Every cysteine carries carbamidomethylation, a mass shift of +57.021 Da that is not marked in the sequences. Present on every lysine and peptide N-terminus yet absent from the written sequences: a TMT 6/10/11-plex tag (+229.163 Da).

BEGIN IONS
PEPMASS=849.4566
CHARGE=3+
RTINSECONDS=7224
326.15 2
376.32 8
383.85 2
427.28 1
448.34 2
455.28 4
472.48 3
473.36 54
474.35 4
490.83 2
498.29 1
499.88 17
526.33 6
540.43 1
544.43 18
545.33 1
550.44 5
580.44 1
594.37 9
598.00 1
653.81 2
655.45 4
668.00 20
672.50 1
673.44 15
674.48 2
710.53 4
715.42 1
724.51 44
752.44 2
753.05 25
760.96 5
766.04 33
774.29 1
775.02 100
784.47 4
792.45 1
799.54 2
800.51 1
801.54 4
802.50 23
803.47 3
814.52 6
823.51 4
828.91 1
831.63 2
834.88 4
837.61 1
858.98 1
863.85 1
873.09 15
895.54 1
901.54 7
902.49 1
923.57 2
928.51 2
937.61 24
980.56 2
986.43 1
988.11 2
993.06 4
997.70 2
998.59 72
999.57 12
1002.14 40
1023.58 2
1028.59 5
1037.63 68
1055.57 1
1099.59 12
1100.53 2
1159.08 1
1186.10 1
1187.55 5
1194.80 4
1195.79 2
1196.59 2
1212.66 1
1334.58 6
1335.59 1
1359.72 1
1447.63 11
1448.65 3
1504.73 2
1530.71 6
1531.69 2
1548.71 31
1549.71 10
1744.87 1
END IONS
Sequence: GPRPEEYEFLTPVEEAPK (99%)
Mods: only the fixed ones
Calculated mass: 2545.3470 Da
Mass error: +0.4 ppm
Matched intensity: 88%
Protein match: Rho GDP-dissociation inhibitor 2 (ARHGDIB, P52566)
Taxon: Homo sapiens
Neutral mass: 2545.348 Da
Peptide ends: one end was not made by the enzyme
Residues the ladder does not order: G1-E8
Explained peaks:
  376.32 y1
  455.28 y2-H2O
  473.36 y2
  474.35 y2 isotope
  499.88 y7 2+
  526.33 y3-H2O
  544.43 y3
  545.33 y3 isotope
  550.44 y8 2+
  594.37 b8 2+
  655.45 y4-H2O
  668.00 b9 2+
  673.44 y4
  674.48 y4 isotope
  724.51 b10 2+
  766.04 b11-H2O 2+
  775.02 b11 2+
  784.47 y5-H2O
  802.50 y5
  803.47 y5 isotope
  814.52 b12-H2O 2+
  823.51 b12 2+
  873.09 b13 2+
  901.54 y6
  902.49 y6 isotope
  937.61 b14 2+
  993.06 b15-H2O 2+
  998.59 y7
  999.57 y7 isotope
  1002.14 b15 2+
  1028.59 b16-H2O 2+
  1037.63 b16 2+
  1099.59 y8
  1100.53 y8 isotope
  1187.55 b8
  1194.80 y9-H2O
  1195.79 y9-H2O isotope
  1334.58 b9
  1335.59 b9 isotope
  1447.63 b10
  1448.65 b10 isotope
  1530.71 b11-H2O
  1531.69 b11-H2O isotope
  1548.71 b11
  1549.71 b11 isotope

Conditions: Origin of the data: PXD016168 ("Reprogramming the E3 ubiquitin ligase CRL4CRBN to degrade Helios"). Sample origin: Homo sapiens. Conditions of this sample: run type: fraction series; strain: Jurkat; material: cells; health: T-cell acute lymphoblastic leukemia cell line; time: 4 hours; tmt channels: vehicle (DMSO) x3, ALV1 1 µM, ALV2 1 µM; fraction: 5. The digesting enzyme was trypsin. Instrument used: Orbitrap Fusion Lumos. Fragmentation used: CID. Low-resolution MS/MS; allow 0.5 m/z on fragment masses.